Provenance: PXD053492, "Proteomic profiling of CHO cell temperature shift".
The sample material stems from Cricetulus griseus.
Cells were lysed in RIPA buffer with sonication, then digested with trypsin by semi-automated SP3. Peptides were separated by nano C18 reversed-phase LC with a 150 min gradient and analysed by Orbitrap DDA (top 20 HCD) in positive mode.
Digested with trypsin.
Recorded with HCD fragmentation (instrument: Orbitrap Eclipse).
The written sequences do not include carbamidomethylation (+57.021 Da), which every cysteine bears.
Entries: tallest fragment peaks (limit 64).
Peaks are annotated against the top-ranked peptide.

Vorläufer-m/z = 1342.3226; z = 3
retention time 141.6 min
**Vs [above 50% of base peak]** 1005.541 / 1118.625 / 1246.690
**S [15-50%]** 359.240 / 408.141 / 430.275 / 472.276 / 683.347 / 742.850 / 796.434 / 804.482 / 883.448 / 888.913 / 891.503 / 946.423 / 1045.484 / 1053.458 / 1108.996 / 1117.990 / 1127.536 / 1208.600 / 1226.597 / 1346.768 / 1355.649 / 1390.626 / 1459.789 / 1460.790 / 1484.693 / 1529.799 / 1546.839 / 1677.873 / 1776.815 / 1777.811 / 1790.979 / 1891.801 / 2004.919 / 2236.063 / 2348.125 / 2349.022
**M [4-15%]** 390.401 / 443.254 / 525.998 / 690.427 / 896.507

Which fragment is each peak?
359.240 (y3) | 430.275 (y4) | 690.427 (y6) | 804.482 (y7) | 891.503 (y8) | 1005.541 (y9) | 1118.625 (y10) | 1246.690 (y11) | 1459.789 (y13) | 1546.839 (y14) | 1677.873 (y15) | 1790.979 (y16) | 683.347 (b6) | 796.434 (b7) | 1127.536 (b10) | 1226.597 (b11) | 1355.649 (b12) | 1484.693 (b13) | 742.850 (b13++) | 1776.815 (b15) | 888.913 (b15++) | 1891.801 (b16) | 946.423 (b16++) | 2004.919 (b17) | 1117.990 (b19++) | 2348.125 (b20) | 1529.799 (y14-NH3) | 1208.600 (b11-H2O) | 1108.996 (b19-H2O++) | 408.141 (internal YED) | 1460.790 (y13 13C) | 1777.811 (b15 13C)

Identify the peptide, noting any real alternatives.
HGVFLELSEDVEEYEDLTEIMSNVQLNSNFLALAR
ID confidence: 0.99

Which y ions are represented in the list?
y3, y4, y6, y7, y8, y9, y10, y11, y13, y14, y15 and y16.